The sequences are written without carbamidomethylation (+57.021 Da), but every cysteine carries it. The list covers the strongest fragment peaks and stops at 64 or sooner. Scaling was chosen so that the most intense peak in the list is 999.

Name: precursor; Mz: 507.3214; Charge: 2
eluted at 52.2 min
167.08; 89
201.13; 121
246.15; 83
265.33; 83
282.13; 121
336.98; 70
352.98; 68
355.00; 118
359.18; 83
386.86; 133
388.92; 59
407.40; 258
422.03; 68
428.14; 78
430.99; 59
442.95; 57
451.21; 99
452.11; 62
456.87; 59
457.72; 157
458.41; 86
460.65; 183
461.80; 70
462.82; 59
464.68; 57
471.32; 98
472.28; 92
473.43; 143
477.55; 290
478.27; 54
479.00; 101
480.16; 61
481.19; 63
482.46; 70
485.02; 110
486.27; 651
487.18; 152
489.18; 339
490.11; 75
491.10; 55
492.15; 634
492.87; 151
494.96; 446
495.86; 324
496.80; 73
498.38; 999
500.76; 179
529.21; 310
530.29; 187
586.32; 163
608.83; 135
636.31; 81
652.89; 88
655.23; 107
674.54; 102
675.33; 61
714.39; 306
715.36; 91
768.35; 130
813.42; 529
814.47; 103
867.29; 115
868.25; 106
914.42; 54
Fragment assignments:
m/z 246.15: y2 +VK
m/z 359.18: y3 +L
m/z 458.41: y4 +V
m/z 586.32: y5 +Q
m/z 714.39: y6 +Q
m/z 813.42: y7 +V
m/z 407.40: y7++
m/z 914.42: y8 +T
m/z 457.72: y8++
m/z 201.13: b2 +VT
m/z 428.14: b4 +VQ
m/z 655.23: b6 +QV
m/z 768.35: b7 +L
m/z 282.13: b3-H2O
m/z 498.38: precursor-H2O++
m/z 715.36: y6 13C
m/z 814.47: y7 13C
Peptide candidates:
1. VTVQQVLVK	99%
PTMs: none
Precursor mass error: +0.2 ppm
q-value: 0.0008
Source protein: Adenine deaminase (ade, Q7A9L5)
Neutral mass: 1012.628 Da
Order not fixed by the main ion series: V8-K9

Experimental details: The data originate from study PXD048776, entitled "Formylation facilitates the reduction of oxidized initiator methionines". Biological source: Escherichia coli. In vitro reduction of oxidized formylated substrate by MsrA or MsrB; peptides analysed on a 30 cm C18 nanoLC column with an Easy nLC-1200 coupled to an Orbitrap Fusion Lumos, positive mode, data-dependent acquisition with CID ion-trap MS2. Sample details: method: C18 nanoLC, Orbitrap Fusion Lumos, positive mode, DDA CID. The peptides come from proteins digested with trypsin. MS2 fragmentation method: CID. Fragments were measured at unit resolution, so match them within 0.5 m/z.